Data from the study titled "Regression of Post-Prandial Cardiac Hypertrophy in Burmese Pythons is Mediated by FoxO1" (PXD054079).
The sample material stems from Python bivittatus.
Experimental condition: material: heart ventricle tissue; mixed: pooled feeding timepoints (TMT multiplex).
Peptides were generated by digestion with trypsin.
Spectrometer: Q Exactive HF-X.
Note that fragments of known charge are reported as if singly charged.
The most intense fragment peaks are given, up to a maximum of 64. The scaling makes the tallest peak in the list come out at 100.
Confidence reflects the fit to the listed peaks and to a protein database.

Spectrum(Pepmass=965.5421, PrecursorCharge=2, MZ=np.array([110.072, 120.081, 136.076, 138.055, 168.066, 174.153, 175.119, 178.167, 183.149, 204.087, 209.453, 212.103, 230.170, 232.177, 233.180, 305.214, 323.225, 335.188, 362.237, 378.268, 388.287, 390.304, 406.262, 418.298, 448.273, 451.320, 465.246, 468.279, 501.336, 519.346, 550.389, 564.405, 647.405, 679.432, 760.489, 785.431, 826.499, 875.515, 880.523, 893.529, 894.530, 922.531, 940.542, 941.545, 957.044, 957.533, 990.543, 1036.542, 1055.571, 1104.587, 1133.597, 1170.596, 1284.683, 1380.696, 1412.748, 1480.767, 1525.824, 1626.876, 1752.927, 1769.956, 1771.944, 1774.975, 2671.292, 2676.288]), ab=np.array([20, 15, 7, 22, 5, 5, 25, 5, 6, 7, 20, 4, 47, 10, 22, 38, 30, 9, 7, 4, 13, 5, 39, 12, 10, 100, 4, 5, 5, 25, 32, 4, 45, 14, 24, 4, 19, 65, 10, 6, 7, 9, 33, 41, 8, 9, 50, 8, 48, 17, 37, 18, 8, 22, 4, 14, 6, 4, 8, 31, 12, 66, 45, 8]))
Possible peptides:
  [TMTpro]-TLQLDN[Deamidated]NFEVK[TMTpro] - very high, 99%
Modified residues: a TMTpro tag on the N-terminus, deamidation on N6 and a TMTpro tag on K11 | Molecular formula: C74[13C]14H142N16[15N]4O27 | Explained intensity: 49% | Backbone bonds with an ion: 10 of 10 | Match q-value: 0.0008 | Organism: Python bivittatus | Stretches of unproven order: none
Fragment ions: {"y1": 451.32, "b5": 875.52, "b6": 990.54, "y6": 1055.57, "b3": 647.41, "b1": 406.26, "cleaved tag": 305.21, "y5": 940.54, "y2": 550.39, "b2": 519.35, "b4": 760.49, "b9": 1380.70, "y4": 826.50, "y7": 1170.60, "b7": 1104.59, "immonium F": 120.08, "y3": 679.43, "y5-18": 922.53, "b2-18": 501.34, "a1": 378.27}